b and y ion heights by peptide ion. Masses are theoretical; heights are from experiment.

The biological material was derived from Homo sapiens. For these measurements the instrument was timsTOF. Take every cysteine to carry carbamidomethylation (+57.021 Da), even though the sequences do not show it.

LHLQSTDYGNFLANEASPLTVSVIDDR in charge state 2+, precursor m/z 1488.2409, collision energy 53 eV
290.146	100	y2
405.173	46	y3
617.325	53	y5
795.400	46	b7
1017.557	24	y9
1114.610	74	y10

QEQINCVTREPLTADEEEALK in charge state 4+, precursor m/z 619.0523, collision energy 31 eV
417.198	77	y7^2+
499.251	100	b4
718.362	79	y6
734.864	62	b12^2+
785.388	87	b13^2+
820.907	73	b14^2+
904.426	36	y8
930.954	34	y16^2+
973.441	15	b8
1005.474	52	y9
1108.547	17	y19^2+
1569.769	15	b13

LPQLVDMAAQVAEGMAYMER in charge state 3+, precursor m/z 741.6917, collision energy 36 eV
304.162	16	y2
339.203	8	b3
400.675	25	y6^2+
435.202	18	y3
529.226	25	y9^2+
551.355	27	b5
598.265	35	y4
666.382	20	b6
669.302	26	y5
797.423	17	b7
800.343	14	y6
857.364	100	y7
868.460	23	b8
939.497	19	b9
986.407	29	y8
1057.444	29	y9
1067.555	41	b10
1156.513	14	y10
1166.624	38	b11
1237.661	28	b12
1366.703	15	b13
1423.725	12	b14

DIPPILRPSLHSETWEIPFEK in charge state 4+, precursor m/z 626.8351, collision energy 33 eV
229.118	63	b2
276.155	70	y2
423.224	62	y3
474.745	79	y7^2+
520.277	100	y4
536.308	61	b5
633.361	30	y5
728.401	39	b13^2+
762.403	17	y6
850.420	34	y14^2+
948.483	44	y7
1041.555	54	y17^2+
1049.530	20	y8
1090.081	45	y18^2+
1178.573	24	y9
1265.605	17	y10

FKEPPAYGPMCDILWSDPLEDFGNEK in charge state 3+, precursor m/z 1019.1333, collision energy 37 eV
276.171	41	b2
300.163	36	b5^2+
405.213	26	b3
447.220	49	y4
502.266	54	b4
524.751	43	y9^2+
582.264	55	y10^2+
594.288	42	y5
599.319	45	b5
625.780	46	y11^2+
639.786	54	b11^2+
670.356	62	b6
697.299	47	b12^2+
709.315	34	y6
718.820	62	y12^2+
753.841	62	b13^2+
775.362	72	y13^2+
810.383	43	b14^2+
833.419	78	b7
838.358	40	y7
889.418	31	y15^2+
890.441	50	b8
903.423	46	b15^2+
946.939	39	b16^2+
951.442	30	y8
969.433	51	y16^2+
1004.453	100	b17^2+
1048.495	48	y9
1083.479	50	y18^2+
1111.990	47	y19^2+
1163.521	41	y10
1174.042	57	b20^2+
1193.522	48	y20^2+
1231.556	27	b21^2+
1250.554	82	y11
1277.567	51	y22^2+
1278.565	31	b11
1326.093	60	y23^2+
1393.592	17	b12
1436.633	20	y12
1506.676	27	b13
1549.717	25	y13
1619.760	28	b14

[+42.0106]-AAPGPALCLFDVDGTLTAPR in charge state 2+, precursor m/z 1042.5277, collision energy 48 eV
272.172	100	y2
339.166	37	b4
343.209	72	y3
444.257	60	y4
507.256	73	b6
557.341	53	y5
620.340	51	b7
658.388	27	y6
715.410	28	y7
780.371	31	b8
830.437	59	y8
893.455	91	b9
929.505	41	y9
1040.523	16	b10
1044.532	32	y10
1155.550	25	b11
1191.600	53	y11
1254.619	36	b12
1304.684	49	y12
1464.715	35	y13
1577.799	18	y14

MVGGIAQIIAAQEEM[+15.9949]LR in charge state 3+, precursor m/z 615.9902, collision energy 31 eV
345.159	46	b4
435.238	53	y3
458.243	82	b5
529.280	64	b6
564.281	52	y4
657.339	69	b7
659.345	44	y11^2+
693.324	69	y5
770.423	40	b8
821.382	98	y6
883.507	44	b9
892.419	76	y7
963.456	90	y8
1025.581	59	b11
1076.541	100	y9
1189.625	24	y10

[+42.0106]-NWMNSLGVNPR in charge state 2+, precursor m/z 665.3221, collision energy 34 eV
272.172	37	y2
343.140	55	b2
386.215	33	y3
474.181	21	b3
485.283	14	y4
542.305	39	y5
588.224	18	b4
655.389	46	y6
675.255	18	b5
742.421	100	y7
788.340	27	b6
845.361	19	b7
856.464	66	y8
987.504	49	y9
1058.472	9	b9
1173.583	18	y10

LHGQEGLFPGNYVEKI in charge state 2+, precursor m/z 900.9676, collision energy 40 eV
251.150	100	b2
308.172	43	b3
389.239	64	y3
436.230	97	b4
488.308	79	y4
565.273	27	b5
622.294	46	b6
651.371	24	y5
735.378	50	b7
765.414	31	y6
822.436	25	y7
882.447	69	b8
919.488	66	y8
979.500	39	b9
1066.557	38	y9
1236.662	17	y11
1412.696	50	b13
1493.763	25	y13
1541.738	35	b14
1550.785	20	y14

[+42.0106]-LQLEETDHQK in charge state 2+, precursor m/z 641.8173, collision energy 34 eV
284.160	30	b2
397.245	27	b3
412.230	54	y3
526.287	46	b4
527.257	19	y4
628.305	19	y5
757.348	70	y6
886.390	21	y7
999.474	100	y8
1008.463	25	b8
1136.522	30	b9

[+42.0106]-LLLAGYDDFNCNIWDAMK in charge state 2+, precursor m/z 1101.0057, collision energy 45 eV
269.186	69	b2
349.190	33	y3
382.270	56	b3
453.307	35	b4
464.217	36	y4
510.329	38	b5
650.297	100	y5
673.392	40	b6
763.381	34	y6
788.419	25	b7
877.424	48	y7
903.446	31	b8
1037.454	45	y8
1050.514	24	b9
1151.497	36	y9
1164.557	34	b10
1298.566	45	y10
1324.588	18	b11
1413.593	24	y11
1528.620	28	y12
1551.715	25	b13